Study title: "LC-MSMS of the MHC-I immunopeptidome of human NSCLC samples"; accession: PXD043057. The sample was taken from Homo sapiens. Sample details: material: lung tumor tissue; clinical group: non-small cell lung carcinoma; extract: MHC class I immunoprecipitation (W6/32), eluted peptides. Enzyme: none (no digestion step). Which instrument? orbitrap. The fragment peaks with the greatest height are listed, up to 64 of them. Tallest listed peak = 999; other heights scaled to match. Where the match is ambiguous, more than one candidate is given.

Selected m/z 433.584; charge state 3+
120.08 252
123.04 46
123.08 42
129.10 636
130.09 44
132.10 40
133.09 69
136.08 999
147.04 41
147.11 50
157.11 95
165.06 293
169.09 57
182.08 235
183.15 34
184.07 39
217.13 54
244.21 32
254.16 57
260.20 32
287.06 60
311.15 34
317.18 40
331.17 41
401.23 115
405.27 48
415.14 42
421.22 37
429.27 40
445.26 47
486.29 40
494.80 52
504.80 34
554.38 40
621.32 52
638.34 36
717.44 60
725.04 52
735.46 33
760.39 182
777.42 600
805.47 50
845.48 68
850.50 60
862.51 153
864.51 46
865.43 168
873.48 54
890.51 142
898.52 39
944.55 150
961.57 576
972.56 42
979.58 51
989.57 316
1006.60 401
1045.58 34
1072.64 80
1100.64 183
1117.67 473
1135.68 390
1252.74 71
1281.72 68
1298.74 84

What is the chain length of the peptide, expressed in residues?
The peptide is 10 residues long.

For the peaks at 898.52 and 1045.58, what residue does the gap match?
The match is phenylalanine (F): gap 147.06, residue mass 147.07.

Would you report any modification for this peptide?
Negative.

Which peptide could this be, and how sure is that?
RPFYGRLVKY
ID confidence: 99%

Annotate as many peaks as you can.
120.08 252 immonium F
123.04 46 unknown
123.08 42 unknown
129.10 636 unknown
130.09 44 unknown
132.10 40 unknown
133.09 69 unknown
136.08 999 immonium Y
147.04 41 unknown
147.11 50 unknown
157.11 95 unknown
165.06 293 unknown
169.09 57 unknown
182.08 235 y1
183.15 34 unknown
184.07 39 unknown
217.13 54 unknown
244.21 32 unknown
254.16 57 b2
260.20 32 unknown
287.06 60 unknown
311.15 34 unknown
317.18 40 unknown
331.17 41 unknown
401.23 115 b3
405.27 48 unknown
415.14 42 unknown
421.22 37 unknown
429.27 40 unknown
445.26 47 unknown
486.29 40 unknown
494.80 52 unknown
504.80 34 unknown
554.38 40 unknown
621.32 52 b5
638.34 36 unknown
717.44 60 unknown
725.04 52 unknown
735.46 33 y6
760.39 182 b6-17
777.42 600 b6
805.47 50 unknown
845.48 68 unknown
850.50 60 unknown
862.51 153 a7
864.51 46 unknown
865.43 168 unknown
873.48 54 b7-17
890.51 142 b7
898.52 39 y7
944.55 150 unknown
961.57 576 unknown
972.56 42 b8-17
979.58 51 unknown
989.57 316 b8
1006.60 401 unknown
1045.58 34 y8
1072.64 80 unknown
1100.64 183 b9-17
1117.67 473 b9
1135.68 390 unknown
1252.74 71 unknown
1281.72 68 unknown
1298.74 84 prec

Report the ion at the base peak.
mz=136.08; ion=immonium Y; description=the immonium ion of tyrosine

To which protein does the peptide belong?
Nucleoside diphosphate kinase 3 (NME3, Q13232), residues 75 to 84.

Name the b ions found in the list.
b2, b3, b5, b6, b7, b8 and b9.